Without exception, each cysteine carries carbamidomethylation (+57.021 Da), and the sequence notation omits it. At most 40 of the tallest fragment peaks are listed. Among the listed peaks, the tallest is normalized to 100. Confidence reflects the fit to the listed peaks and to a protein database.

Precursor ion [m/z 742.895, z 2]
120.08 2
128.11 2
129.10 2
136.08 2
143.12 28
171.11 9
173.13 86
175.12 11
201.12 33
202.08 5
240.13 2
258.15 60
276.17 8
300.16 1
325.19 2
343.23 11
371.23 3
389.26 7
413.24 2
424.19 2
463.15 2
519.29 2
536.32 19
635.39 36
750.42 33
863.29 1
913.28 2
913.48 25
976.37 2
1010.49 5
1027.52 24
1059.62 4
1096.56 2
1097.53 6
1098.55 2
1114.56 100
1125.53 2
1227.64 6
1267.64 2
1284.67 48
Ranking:
- SIGISNYDVFLTR (prob. 0.70)
- SIGLSNYDVFLTR (prob. 0.25)
Mass alone cannot separate the I and L versions.
Annotated peaks, assuming the first: 120.08 imm(F); 136.08 imm(Y); 143.12 int(IG-CO); 171.11 int(IG); 173.13 a2; 175.12 y1; 201.12 b2; 202.08 int(SN); 240.13 b3-H2O; 258.15 b3; 276.17 y2; 343.23 a4; 371.23 b4; 389.26 y3; 519.29 y4-NH3; 536.32 y4; 635.39 y5; 750.42 y6; 913.48 y7; 1010.49 y8-NH3; 1027.52 y8; 1096.56 y9-H2O; 1097.53 y9-NH3; 1114.56 y9; 1227.64 y10; 1267.64 y11-NH3; 1284.67 y11

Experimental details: The sample material stems from Arabidopsis thaliana. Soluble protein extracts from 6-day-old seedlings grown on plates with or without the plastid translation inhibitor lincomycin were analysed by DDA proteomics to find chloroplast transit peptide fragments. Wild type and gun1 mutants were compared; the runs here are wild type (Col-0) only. Recorded for this sample: strain: Col-0; genotype: wild type; material: seedlings (cotyledons); treatment: lincomycin; time: 6 days after sowing; extract: soluble protein fraction. Proteins were subjected to digestion with trypsin. Data were collected on Q Exactive.